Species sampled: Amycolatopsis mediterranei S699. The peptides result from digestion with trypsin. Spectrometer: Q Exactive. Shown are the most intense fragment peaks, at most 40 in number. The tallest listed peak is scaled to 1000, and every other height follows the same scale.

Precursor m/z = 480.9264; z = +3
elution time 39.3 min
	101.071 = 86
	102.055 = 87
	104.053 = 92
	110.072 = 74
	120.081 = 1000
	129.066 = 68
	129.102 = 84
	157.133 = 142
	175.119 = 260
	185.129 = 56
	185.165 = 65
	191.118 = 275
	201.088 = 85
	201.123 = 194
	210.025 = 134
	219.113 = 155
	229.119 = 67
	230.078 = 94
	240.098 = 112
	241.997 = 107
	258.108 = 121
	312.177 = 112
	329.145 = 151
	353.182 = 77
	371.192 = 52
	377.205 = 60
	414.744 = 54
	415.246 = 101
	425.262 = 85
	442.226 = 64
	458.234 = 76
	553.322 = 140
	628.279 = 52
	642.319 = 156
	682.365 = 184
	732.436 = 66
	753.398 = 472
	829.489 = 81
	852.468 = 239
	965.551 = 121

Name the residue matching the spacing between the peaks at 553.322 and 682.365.
The gap amounts to 129.043; the matching residue is glutamate (E) at residue mass 129.043.

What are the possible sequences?
FAEQLVAEQLHR
Conf.: 0.99

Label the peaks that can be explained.
101.071  immonium Q
102.055  immonium E
110.072  immonium H
120.081  immonium F
175.119  y1
191.118  a2
201.088  int. AE
219.113  b2
240.098  int. EQ-H2O
258.108  int. EQ
312.177  y2
329.145  int. AEQ
353.182  int. EQL-H2O
371.192  int. EQL
377.205  y6^2
425.262  y3
553.322  y4
682.365  y5
753.398  y6
852.468  y7
965.551  y8

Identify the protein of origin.
Adenosine kinase (RAM_11155, A0A9R0U7K0), residues 17 to 28.